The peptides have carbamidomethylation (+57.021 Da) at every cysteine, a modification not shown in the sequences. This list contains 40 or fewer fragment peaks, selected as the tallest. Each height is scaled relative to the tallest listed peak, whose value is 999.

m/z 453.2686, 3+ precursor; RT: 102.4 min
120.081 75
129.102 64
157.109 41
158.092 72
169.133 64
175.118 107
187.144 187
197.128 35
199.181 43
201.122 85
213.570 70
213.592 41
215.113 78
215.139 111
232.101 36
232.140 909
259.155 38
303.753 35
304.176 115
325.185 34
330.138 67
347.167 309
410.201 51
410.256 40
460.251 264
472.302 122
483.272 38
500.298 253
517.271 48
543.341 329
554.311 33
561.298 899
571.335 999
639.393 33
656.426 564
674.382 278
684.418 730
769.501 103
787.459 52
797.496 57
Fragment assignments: b5+ at 571.335; y2+ at 232.140; y5+ at 561.298; b6+ at 684.418; a6+ at 656.426; a5+ at 543.341; y3+ at 347.167; y6+ at 674.382; y4+ at 460.251; b4+ at 500.298; int(IT-CO) at 187.144; a4+ at 472.302; b2+ at 304.176; int(IT) at 215.139; y1+ at 175.118; y2-NH3+ at 215.113; imm F at 120.081; y1-NH3+ at 158.092; y3-NH3+ at 330.138; int(PV-CO) at 169.133; b7+ at 797.496; y7+ at 787.459; y1-H2O+ at 157.109; b4-NH3+ at 483.272; int(PV) at 197.128; b5-NH3+ at 554.311
Best hit: RFPVALITLDGR
Probability: 0.99
Monoisotopic mass: 1356.7878 Da
Precursor error: -2.8 ppm
Explained intensity: 90%
Bond coverage: 9 of 11
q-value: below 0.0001
Measured neutral mass: 1356.784 Da
Residues the ladder does not order: R1-F2, P3-V4

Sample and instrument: The sample was prepared from Dreissena rostriformis bugensis. Enzymatic digestion was performed using trypsin. Which instrument? Q Exactive HF-X.